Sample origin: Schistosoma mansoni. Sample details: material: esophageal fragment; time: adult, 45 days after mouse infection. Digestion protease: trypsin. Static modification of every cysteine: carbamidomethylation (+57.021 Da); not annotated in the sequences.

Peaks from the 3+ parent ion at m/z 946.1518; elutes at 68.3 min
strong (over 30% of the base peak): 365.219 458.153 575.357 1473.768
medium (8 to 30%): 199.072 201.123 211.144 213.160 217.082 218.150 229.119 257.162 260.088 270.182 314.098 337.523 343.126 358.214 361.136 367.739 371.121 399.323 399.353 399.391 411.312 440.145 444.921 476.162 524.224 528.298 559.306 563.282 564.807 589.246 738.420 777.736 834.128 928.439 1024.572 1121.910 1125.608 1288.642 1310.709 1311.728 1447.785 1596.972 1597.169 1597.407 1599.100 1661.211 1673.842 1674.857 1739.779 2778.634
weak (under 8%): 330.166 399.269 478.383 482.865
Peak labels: 201.123 y2-17, 218.150 y2, 260.088 b3, 330.166 int(TDL), 343.126 b4-18, 358.214 int(PIF), 361.136 b4, 365.219 y3, 458.153 b5-18, 476.162 b5, 575.357 y5, 589.246 b6, 738.420 y6, 1024.572 y18(2+)
First choice: SGDTDLAEPIAIRPTSETIMYPIFAK
Conf.: probable
Modifications: none; Formula: C127H202N30O41S; Calculated mass: 2835.4364 Da; Error: -1.0 ppm; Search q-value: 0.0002; Source protein: Proline--tRNA ligase (A0A3Q0KMZ1); Protein positions: 930-955; Organism: Schistosoma mansoni